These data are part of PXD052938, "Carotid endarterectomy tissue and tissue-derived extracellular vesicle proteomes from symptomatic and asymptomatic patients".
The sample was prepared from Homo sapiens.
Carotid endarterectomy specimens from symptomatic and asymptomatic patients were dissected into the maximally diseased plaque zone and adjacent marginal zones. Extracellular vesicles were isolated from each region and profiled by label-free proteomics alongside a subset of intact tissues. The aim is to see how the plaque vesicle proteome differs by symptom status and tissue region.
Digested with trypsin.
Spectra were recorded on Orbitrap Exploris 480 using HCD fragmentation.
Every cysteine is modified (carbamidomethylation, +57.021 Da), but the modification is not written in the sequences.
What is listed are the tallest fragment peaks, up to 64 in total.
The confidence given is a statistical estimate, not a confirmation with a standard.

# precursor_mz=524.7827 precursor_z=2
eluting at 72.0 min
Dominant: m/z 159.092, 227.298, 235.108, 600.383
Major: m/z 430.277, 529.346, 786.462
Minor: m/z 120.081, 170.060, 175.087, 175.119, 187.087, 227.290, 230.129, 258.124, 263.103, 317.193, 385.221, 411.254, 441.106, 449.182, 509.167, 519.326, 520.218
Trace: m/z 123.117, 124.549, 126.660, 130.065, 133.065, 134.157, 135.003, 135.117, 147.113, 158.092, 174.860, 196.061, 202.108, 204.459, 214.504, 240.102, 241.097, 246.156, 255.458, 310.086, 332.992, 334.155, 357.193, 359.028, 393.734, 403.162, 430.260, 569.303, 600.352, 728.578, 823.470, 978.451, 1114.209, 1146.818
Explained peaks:
175.119  y1+
246.156  y2+
317.193  y3+
430.277  y4+
529.346  y5+
600.383  y6+
786.462  y7+
393.734  y7++
263.103  b2+
449.182  b3+
520.218  b4+
158.092  y1-NH3+
385.221  y7-NH3++
235.108  a2+
230.129  WA-CO internal
258.124  WA internal
334.155  FW internal
357.193  WAV internal
120.081  immonium F
159.092  immonium W
Candidates:
1. DFWAVLAAR [99%]
Mods: none
Source protein: Anoctamin-1 (ANO1, Q5XXA6)
Order taken from the database: D1-F2